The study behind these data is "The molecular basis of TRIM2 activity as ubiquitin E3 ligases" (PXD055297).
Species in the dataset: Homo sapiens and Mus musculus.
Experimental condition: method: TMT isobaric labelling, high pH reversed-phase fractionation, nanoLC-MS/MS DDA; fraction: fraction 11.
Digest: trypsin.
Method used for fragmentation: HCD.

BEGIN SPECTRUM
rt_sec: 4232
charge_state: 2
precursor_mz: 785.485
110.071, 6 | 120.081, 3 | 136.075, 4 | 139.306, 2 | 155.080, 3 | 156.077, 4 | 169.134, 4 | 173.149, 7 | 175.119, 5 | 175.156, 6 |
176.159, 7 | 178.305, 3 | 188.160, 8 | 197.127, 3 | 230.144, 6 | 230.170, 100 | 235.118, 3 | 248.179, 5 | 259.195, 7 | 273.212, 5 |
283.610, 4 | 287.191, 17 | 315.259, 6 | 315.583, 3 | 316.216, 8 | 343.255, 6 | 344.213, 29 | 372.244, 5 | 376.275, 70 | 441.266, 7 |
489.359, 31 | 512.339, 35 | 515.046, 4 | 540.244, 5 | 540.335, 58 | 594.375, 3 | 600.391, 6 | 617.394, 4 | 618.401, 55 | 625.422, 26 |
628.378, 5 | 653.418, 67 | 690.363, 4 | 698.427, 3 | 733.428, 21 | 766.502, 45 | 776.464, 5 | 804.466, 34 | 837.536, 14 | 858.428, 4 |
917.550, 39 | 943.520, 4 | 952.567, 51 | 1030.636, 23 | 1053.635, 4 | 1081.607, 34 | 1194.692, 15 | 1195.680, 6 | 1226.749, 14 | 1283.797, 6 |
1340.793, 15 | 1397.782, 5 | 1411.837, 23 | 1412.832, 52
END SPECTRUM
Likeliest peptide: [+229.1629]-GGPVILADEIK[+229.1629]
Probability: 99%
Mods: a TMT 6/10/11-plex tag on the N-terminus and a TMT 6/10/11-plex tag on K11
Calculated monoisotopic mass: 1568.9543 Da
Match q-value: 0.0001
From protein: Arfaptin-1 (Arfip1, G5E8V9)
Observed mass: 1568.955 Da
Order taken from the database: none
Matched peaks:
230.170 whole tag
376.275 y1
653.418 b5
540.335 b4
618.401 y3
952.567 b8
766.502 b6
917.550 y6
512.339 a4
1081.607 b9
804.466 y5
489.359 y2
344.213 b2
625.422 a5
1030.636 y7
733.428 y4
287.191 b1
1194.692 b10
1226.749 y9
837.536 b7
316.216 a2
441.266 b3
259.195 a1
600.391 y3-H2O
169.134 internal PV-CO
197.127 internal PV
155.080 internal GP